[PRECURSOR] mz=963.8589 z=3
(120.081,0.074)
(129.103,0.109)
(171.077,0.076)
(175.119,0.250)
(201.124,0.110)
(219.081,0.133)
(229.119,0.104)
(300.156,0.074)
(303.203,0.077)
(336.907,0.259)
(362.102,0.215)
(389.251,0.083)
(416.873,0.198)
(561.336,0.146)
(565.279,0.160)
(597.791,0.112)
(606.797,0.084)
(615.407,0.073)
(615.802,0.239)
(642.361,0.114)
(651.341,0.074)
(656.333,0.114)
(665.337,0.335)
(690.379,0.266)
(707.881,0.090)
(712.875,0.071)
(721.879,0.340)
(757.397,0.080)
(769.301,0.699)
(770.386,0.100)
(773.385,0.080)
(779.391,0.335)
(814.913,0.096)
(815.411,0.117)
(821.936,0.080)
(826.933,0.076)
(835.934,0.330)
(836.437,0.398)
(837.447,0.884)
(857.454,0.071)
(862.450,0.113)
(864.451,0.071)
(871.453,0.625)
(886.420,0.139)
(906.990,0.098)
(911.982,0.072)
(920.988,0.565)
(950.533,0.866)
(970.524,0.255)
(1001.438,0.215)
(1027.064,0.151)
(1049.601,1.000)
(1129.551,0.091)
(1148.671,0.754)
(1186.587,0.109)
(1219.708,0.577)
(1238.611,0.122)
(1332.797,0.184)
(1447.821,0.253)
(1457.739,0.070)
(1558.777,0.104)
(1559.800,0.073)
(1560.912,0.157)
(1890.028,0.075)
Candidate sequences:
1. RIKEDEDDKTVLDLAVVLFETATLR - 0.99
Chemical formula: C127H213N33O43; Precursor error: +1.9 ppm; Protein's organism: Homo sapiens; Residues whose order the peaks leave open: R1-D5, E6-D7, D8-K9, T21-A22, T23-L24
Assignments:
- 175.119: y1
- 389.251: y3
- 561.336: y5
- 690.379: y6
- 837.447: y7
- 950.533: y8
- 1049.601: y9
- 1148.671: y10
- 1219.708: y11
- 1332.797: y12
- 1447.821: y13
- 1560.912: y14
- 642.361: b5
- 886.420: b7
- 1129.551: b9
- 565.279: b9++
- 615.802: b10++
- 665.337: b11++
- 721.879: b12++
- 779.391: b13++
- 835.934: b14++
- 871.453: b15++
- 920.988: b16++
- 970.524: b17++
- 1027.064: b18++
- 606.797: b10-H2O++
- 656.333: b11-H2O++
- 712.875: b12-H2O++
- 770.386: b13-H2O++
- 826.933: b14-H2O++
- 862.450: b15-H2O++
- 911.982: b16-H2O++
- 201.124: int(TV)
- 229.119: int(LD)
- 300.156: int(DLA)
- 120.081: immonium F
- 836.437: b14++ iso1

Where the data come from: The sample under study is from Homo sapiens. Protease used: trypsin. How were the ions fragmented? By HCD.